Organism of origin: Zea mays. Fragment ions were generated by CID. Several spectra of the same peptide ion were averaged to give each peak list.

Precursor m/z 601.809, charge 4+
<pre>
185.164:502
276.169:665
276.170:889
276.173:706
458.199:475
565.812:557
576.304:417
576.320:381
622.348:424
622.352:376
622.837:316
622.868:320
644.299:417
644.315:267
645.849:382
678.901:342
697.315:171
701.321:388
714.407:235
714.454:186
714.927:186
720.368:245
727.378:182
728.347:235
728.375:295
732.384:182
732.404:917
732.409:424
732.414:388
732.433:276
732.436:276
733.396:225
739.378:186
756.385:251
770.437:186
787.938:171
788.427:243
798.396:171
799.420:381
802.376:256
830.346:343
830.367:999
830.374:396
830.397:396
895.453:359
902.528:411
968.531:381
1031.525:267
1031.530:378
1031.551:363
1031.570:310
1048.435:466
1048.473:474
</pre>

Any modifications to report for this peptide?
Yes, specifically oxidation on M9.

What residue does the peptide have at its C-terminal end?
That is arginine (R).

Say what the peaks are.
830.37 [b8], 732.40 [y7], 276.17 [y2], 565.81 [y11++], 458.20 [b4], 1048.44 [b10], 576.30 [y5], 644.30 [b6], 701.32 [b7], 1031.53 [y20++], 622.35 [y12++], 1031.55 [y10], 678.90 [y13++], 802.38 [a8], 788.43 [y15++ M+1], 714.41 [y14++], 787.94 [y15++]

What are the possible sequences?
GREDVSGEM[+15.9949]ALLVEGLGVGKDTR (secure, 99%)

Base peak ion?
m/z 830.367 = b8; the first 8 residues (GREDVSGE), charge 1+.